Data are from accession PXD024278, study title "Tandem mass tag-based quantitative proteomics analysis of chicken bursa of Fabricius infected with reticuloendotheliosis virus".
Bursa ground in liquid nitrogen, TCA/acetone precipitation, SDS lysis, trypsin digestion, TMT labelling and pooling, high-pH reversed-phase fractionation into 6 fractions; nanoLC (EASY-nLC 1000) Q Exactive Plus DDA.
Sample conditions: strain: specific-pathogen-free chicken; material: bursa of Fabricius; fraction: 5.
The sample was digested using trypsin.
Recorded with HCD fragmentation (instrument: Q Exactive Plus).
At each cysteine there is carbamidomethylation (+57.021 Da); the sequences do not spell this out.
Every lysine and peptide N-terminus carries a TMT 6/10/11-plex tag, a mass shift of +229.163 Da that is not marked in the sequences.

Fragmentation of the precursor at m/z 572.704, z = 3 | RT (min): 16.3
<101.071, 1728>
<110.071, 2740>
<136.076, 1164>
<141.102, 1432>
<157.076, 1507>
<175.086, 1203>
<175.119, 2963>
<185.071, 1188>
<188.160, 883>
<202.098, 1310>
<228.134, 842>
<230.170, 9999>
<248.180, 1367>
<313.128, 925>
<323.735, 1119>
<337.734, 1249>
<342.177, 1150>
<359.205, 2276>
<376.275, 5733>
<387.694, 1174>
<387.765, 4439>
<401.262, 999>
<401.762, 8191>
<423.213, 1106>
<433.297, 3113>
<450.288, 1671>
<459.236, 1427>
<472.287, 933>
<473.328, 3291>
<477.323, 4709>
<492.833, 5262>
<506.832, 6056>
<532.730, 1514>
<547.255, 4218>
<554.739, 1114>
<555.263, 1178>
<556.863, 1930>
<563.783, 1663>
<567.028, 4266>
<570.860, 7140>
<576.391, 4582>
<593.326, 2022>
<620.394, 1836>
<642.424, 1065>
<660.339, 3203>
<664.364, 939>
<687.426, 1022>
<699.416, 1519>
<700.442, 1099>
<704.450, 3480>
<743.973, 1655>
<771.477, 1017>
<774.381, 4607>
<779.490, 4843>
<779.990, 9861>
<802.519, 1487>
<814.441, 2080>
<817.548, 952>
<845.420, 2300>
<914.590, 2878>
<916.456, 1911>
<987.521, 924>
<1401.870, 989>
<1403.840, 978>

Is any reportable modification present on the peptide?
None to report.

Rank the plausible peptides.
SKQPLQVTK
Confidence: 99%

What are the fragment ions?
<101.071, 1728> imm. Q
<110.071, 2740> ?
<136.076, 1164> ?
<141.102, 1432> ?
<157.076, 1507> ?
<175.086, 1203> ?
<175.119, 2963> ?
<185.071, 1188> ?
<188.160, 883> ?
<202.098, 1310> ?
<228.134, 842> ?
<230.170, 9999> whole tag
<248.180, 1367> ?
<313.128, 925> ?
<323.735, 1119> ?
<337.734, 1249> b2 2+
<342.177, 1150> ?
<359.205, 2276> ?
<376.275, 5733> y1
<387.694, 1174> ?
<387.765, 4439> ?
<401.262, 999> ?
<401.762, 8191> b3 2+
<423.213, 1106> ?
<433.297, 3113> ?
<450.288, 1671> b4 2+
<459.236, 1427> ?
<472.287, 933> ?
<473.328, 3291> ?
<477.323, 4709> y2
<492.833, 5262> ?
<506.832, 6056> b5 2+
<532.730, 1514> ?
<547.255, 4218> ?
<554.739, 1114> ?
<555.263, 1178> ?
<556.863, 1930> ?
<563.783, 1663> ?
<567.028, 4266> precursor-NH3 3+
<570.860, 7140> b6 2+
<576.391, 4582> y3
<593.326, 2022> ?
<620.394, 1836> b7 2+
<642.424, 1065> ?
<660.339, 3203> ?
<664.364, 939> ?
<687.426, 1022> y4-NH3
<699.416, 1519> ?
<700.442, 1099> ?
<704.450, 3480> y4
<743.973, 1655> ?
<771.477, 1017> ?
<774.381, 4607> ?
<779.490, 4843> ?
<779.990, 9861> ?
<802.519, 1487> b3
<814.441, 2080> ?
<817.548, 952> ?
<845.420, 2300> ?
<914.590, 2878> y6
<916.456, 1911> ?
<987.521, 924> ?
<1401.870, 989> ?
<1403.840, 978> ?

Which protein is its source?
Microspherule protein 1 (MCRS1, A0A1L1RIR0), residues 173 to 181.

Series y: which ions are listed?
y1, y2, y3, y4 and y6.

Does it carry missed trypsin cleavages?
1 skipped, after K2.